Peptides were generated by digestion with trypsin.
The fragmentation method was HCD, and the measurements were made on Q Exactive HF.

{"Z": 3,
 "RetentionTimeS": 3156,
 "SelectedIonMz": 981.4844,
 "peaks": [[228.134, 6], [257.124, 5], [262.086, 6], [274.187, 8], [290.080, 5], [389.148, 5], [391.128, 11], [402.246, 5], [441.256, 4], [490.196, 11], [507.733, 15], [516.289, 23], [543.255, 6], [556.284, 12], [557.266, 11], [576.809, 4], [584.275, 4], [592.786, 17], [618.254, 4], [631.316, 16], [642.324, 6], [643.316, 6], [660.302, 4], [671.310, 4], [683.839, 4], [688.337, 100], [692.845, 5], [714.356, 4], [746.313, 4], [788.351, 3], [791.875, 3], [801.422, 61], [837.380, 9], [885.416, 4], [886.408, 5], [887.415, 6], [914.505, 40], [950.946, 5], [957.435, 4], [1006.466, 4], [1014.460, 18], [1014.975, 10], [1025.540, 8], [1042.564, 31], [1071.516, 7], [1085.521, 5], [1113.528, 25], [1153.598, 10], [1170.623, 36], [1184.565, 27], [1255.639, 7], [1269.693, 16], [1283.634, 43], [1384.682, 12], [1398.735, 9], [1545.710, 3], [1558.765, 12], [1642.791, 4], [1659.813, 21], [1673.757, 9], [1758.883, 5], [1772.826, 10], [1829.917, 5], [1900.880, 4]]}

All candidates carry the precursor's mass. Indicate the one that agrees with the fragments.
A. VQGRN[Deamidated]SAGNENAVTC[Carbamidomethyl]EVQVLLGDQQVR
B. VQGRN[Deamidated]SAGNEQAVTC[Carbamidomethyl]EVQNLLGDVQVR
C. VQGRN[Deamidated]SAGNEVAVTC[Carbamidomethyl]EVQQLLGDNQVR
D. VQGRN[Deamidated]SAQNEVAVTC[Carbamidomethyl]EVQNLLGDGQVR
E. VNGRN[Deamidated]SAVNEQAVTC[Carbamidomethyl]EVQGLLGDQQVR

Option C: VQGRN[Deamidated]SAGNEVAVTC[Carbamidomethyl]EVQQLLGDNQVR. Count of matched b and y ions: 11 for A, 11 for B, 38 for C, 13 for D and 3 for E.

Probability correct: 0.98
Peak identities: y2 (274.187), y3 (402.246), y4 (516.289), y5 (631.316), y6 (688.337), y7 (801.422), y8 (914.505), y9 (1042.564), y10 (1170.623), y11 (1269.693), y12 (1398.735), y13 (1558.765), y14 (1659.813), y15 (1758.883), y16 (1829.917), b2 (228.134), b4 (441.256), b5 (556.284), b6 (643.316), b7 (714.356), b9 (885.416), b10 (1014.460), b10^2 (507.733), b11 (1113.528), b11^2 (557.266), b12 (1184.565), b12^2 (592.786), b13 (1283.634), b13^2 (642.324), b14 (1384.682), b14^2 (692.845), b16 (1673.757), b16^2 (837.380), b17 (1772.826), b18 (1900.880), b18^2 (950.946), b19^2 (1014.975), b20^2 (1071.516), y6-NH3 (671.310), y9-NH3 (1025.540), y10-NH3 (1153.598), y10-H2O^2 (576.809), y14-NH3 (1642.791), b12-NH3^2 (584.275), b14-H2O^2 (683.839), b19-NH3^2 (1006.466), a13 (1255.639), QQ internal (257.124), TC[Carbamidomethyl] internal (262.086), C[Carbamidomethyl]E internal (290.080), C[Carbamidomethyl]EV internal (389.148), TC[Carbamidomethyl]E internal (391.128), VTC[Carbamidomethyl]E internal (490.196)